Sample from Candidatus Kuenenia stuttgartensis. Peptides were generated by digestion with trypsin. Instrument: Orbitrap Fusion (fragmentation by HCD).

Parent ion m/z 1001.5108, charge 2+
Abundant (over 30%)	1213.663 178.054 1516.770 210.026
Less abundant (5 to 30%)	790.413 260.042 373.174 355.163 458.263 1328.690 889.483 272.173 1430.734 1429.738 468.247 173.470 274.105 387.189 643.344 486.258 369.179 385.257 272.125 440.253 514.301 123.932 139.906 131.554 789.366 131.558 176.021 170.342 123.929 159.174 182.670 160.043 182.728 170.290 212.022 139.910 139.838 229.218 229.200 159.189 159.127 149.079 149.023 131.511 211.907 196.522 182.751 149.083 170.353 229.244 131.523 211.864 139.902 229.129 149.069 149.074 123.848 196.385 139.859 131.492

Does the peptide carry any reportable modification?
Negative.

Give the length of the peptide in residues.
18 residues in total.

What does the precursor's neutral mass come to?
That works out to 2001.007 Da: (m/z − 1.00728) × 2.

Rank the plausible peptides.
VGDTISTDPNLVFEEIPR (confidence 99%)

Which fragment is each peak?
{"y2": 272.173, "y3": 385.257, "y4": 514.301, "y5": 643.344, "y6": 790.413, "y7": 889.483, "y10": 1213.663, "y11": 1328.690, "y12": 1429.738, "y13": 1516.770, "b3": 272.125, "b4": 373.174, "b5": 486.258, "b8": 789.366, "b4-H2O": 355.163, "b5-H2O": 468.247, "a5": 458.263, "internal-GDT": 274.105, "internal-GDTI": 387.189, "y12 M+1": 1430.734}

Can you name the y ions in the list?
y2, y3, y4, y5, y6, y7, y10, y11, y12 and y13.

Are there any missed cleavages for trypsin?
No missed sites.